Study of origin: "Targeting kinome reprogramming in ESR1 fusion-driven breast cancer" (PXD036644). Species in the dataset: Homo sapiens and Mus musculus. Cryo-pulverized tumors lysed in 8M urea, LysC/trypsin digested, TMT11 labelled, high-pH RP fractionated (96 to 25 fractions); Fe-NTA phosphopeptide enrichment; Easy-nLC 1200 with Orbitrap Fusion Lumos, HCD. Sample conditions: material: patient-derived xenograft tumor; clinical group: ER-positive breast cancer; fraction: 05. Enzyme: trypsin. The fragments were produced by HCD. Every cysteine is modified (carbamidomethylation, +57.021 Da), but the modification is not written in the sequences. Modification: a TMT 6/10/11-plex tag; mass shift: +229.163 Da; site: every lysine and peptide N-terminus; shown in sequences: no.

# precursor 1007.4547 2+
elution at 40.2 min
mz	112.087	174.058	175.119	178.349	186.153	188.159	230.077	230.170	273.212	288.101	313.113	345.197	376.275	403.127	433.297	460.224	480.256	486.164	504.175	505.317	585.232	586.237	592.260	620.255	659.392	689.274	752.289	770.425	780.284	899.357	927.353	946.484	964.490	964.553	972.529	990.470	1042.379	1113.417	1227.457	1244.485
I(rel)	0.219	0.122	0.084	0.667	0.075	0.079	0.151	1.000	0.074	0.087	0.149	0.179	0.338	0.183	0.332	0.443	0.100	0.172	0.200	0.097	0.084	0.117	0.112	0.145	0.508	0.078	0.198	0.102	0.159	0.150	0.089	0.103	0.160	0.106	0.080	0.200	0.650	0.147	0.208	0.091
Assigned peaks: y(1) +K = 376.275, y(2) +G = 433.297, y(4) +PE = 659.392, y(7) +ANQ = 972.529, b(1) +D = 345.197, b(2) +D = 460.224, b(3) +C = 620.255, b(4) +C = 780.284, b(5) +F = 927.353, b(6) +D = 1042.379, b(7) +A = 1113.417, b(8) +N = 1227.457, y(5)-17 = 770.425, a(3) = 592.260, a(4) = 752.289, a(5) = 899.357, tag ion = 230.170
Possible identities:
  DDCCFDANQPEGK (firm)
Formula: C77[13C]8H130N20[15N]2O30S2; Calculated monoisotopic mass: 2012.8974 Da; Precursor error: -1.3 ppm; Share of listed intensity explained: 59%; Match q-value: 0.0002; Neutral mass: 2012.895 Da; Stretches of unproven order: P10-E11